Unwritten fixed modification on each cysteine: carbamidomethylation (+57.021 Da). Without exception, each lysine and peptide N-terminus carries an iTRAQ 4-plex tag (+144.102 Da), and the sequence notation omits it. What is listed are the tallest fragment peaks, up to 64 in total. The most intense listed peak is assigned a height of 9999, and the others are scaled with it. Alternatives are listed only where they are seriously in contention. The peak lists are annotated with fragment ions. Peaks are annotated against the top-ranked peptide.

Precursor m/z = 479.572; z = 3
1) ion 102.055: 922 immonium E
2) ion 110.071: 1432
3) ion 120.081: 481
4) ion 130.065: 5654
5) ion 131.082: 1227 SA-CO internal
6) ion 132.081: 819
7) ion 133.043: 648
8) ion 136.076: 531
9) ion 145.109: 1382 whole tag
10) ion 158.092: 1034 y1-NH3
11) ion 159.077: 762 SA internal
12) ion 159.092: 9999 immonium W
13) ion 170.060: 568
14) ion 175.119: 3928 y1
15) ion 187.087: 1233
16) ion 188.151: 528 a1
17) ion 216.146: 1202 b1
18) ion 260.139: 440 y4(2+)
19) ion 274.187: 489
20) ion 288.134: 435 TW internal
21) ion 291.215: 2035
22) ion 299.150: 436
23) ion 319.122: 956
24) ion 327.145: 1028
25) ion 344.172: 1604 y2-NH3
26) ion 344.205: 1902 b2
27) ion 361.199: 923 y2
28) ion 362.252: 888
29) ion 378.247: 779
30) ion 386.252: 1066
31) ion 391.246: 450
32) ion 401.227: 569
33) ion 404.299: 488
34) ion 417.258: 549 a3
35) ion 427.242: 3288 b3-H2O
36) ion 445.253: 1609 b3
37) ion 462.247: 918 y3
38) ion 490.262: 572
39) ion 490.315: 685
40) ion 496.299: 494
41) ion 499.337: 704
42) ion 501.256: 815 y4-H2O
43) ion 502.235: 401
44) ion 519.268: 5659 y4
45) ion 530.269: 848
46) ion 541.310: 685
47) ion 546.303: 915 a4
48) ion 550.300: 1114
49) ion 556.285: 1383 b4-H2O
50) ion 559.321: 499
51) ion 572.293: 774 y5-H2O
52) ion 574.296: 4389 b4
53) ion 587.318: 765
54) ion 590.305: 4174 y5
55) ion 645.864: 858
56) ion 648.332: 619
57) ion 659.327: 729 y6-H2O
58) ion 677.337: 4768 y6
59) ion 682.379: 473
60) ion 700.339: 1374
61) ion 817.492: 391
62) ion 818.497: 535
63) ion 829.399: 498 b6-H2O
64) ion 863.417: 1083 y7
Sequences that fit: {"AQTEWSAGTWR": "99%"}
Modified residues: only the fixed ones
Formula: C61[13C]3H93N18[15N]O19
Intensity explained: 65%
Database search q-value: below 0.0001
Protein match: Secretory carrier-associated membrane protein 4 (Scamp4, Q9JKV5)
Protein's organism: Mus musculus
Observed mass: 1435.694 Da

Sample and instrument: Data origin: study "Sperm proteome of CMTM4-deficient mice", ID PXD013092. The sample derives from Mus musculus. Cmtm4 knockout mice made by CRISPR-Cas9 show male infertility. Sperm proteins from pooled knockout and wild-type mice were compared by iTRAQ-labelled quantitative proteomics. Recorded for this sample: material: sperm; itraq mix: Cmtm4 knockout and wild type. Digest: trypsin. Source instrument: Q Exactive.